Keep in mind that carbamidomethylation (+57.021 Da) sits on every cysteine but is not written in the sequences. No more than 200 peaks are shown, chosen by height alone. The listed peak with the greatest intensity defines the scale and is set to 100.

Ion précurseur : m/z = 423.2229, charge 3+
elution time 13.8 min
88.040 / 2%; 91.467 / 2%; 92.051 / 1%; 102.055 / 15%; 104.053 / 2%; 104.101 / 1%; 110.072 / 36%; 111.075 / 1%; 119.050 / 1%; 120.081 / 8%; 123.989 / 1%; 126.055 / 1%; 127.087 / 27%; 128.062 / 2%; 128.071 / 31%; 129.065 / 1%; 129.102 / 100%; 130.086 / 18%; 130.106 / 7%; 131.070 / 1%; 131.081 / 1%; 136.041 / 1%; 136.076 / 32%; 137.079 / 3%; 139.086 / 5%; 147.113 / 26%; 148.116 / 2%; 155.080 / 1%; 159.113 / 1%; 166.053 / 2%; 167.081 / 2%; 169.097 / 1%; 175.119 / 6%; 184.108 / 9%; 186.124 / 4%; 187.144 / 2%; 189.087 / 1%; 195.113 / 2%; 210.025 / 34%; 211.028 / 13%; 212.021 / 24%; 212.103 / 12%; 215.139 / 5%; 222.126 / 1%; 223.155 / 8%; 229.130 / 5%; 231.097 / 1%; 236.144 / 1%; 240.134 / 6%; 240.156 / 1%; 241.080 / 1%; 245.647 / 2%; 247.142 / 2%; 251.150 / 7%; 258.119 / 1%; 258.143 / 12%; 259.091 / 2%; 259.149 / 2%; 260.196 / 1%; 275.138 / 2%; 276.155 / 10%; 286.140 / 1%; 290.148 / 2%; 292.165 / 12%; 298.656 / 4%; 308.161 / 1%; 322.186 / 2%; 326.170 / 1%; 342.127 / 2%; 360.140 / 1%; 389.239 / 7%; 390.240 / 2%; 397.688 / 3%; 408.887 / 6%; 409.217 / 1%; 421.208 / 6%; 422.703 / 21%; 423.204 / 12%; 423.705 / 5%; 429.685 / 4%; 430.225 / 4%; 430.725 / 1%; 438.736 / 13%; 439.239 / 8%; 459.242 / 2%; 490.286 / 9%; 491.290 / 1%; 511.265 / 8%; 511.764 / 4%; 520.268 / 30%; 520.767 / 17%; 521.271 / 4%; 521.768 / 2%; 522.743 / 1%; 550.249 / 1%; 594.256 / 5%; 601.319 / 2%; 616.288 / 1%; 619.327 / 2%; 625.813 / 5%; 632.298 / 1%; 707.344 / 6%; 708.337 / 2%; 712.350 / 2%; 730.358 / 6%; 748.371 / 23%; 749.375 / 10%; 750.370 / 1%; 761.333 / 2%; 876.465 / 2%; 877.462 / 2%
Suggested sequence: [+43.0058]-GKYKEETIEK (confidence 99%)
Modified residues: carbamylation on the N-terminus | Chemical formula: C55H90N14O20 | Theoretical neutral mass: 1266.6456 Da | Backbone bonds with an ion: 8 of 9 | Species: Homo sapiens
Peak assignments:
mz,ion
129.102,y1-H2O
136.076,Y immonium
520.268,y8²⁺
147.113,y1
748.371,y6
130.086,y1-NH3
520.767,y8²⁺+i
102.055,E immonium
438.736,y7²⁺
212.103,b2-NH3
258.143,y2-H2O
276.155,y2
749.375,y6+i
490.286,y4
511.265,y8-H2O²⁺
439.239,y7²⁺+i
130.106,y1-H2O+i
389.239,y3
421.208,int(YKE)
730.358,y6-H2O
229.130,b2
521.271,y8²⁺+2i
511.764,y8-H2O²⁺+i
430.225,y7-NH3²⁺
137.079,Y immonium+i
619.327,y5
876.465,y7
601.319,y5-H2O
148.116,y1+i
342.127,int(EET-H2O)
521.768,y8²⁺+3i
245.647,y4²⁺
877.462,y7+i
259.149,y2-H2O+i
390.240,y3+i
550.249,int(YKEE)
491.290,y4+i
632.298,b5-NH3
360.140,int(EET)
430.725,y7-NH3²⁺+i

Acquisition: Biological source: Homo sapiens. Nuclear extracts pulled down with allele-specific DNA baits, dimethyl labelled or label-free, digested; nanoLC-MS/MS on Q Exactive. Nuclear proteome by FASP and strong anion exchange fractionation, 4 h gradient. Sample conditions: strain: LoVo. Cleavage enzyme: trypsin. Ion dissociation was performed by HCD.